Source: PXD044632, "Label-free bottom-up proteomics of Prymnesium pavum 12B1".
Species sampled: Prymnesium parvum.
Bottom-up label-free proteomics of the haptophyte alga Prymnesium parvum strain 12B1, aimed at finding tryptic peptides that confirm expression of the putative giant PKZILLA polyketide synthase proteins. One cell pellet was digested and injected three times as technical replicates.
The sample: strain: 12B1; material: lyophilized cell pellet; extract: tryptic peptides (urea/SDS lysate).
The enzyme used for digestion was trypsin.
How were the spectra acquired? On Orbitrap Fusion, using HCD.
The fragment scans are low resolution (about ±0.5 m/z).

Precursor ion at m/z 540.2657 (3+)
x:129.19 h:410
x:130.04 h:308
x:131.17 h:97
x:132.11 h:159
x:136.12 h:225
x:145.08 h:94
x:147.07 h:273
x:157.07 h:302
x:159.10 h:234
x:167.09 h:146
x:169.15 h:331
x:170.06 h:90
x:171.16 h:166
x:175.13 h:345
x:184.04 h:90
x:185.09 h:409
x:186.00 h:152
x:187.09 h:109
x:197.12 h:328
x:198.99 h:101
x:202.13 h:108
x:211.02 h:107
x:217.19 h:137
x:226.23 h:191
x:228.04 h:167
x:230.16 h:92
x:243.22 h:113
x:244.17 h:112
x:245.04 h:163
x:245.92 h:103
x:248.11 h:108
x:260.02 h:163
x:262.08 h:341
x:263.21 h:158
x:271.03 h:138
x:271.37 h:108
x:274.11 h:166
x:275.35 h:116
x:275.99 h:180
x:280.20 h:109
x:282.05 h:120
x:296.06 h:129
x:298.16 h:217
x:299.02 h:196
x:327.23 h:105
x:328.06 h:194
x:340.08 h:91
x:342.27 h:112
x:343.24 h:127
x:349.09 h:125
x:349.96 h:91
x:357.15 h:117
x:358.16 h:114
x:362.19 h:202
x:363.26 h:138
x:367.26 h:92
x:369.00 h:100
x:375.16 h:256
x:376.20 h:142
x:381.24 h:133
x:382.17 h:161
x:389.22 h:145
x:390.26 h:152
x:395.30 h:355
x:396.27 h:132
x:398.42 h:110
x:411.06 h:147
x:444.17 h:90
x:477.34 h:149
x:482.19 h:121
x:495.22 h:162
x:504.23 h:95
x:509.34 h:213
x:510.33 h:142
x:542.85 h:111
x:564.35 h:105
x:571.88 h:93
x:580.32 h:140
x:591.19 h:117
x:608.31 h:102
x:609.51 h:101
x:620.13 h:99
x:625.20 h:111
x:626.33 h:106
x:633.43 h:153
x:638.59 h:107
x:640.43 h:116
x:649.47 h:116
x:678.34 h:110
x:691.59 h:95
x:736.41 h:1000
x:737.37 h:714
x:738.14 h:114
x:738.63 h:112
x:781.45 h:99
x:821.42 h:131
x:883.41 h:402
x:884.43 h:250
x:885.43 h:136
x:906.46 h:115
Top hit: VPPSINQFSNC[Carbamidomethyl]LDK
Certainty: confident, 99%
Mods: carbamidomethylation on C11
Molecular formula: C70H111N19O23S
Calculated mass: 1617.7821 Da
Matched intensity: 21%
Backbone bonds with an ion: 7 of 13
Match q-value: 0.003
Measured neutral mass: 1617.775 Da
Order not shown by the fragments: V1-P2, P3-S4, I5-N6, Q7-N10
Identified fragments:
147.07	y1
262.08	y2
375.16	y3
197.12	b2
381.24	b4
608.31	b6
542.85	b10(2+)
245.04	y2-NH3
357.15	y3-H2O
169.15	a2
736.41	b7 or y6
883.41	y7 or b8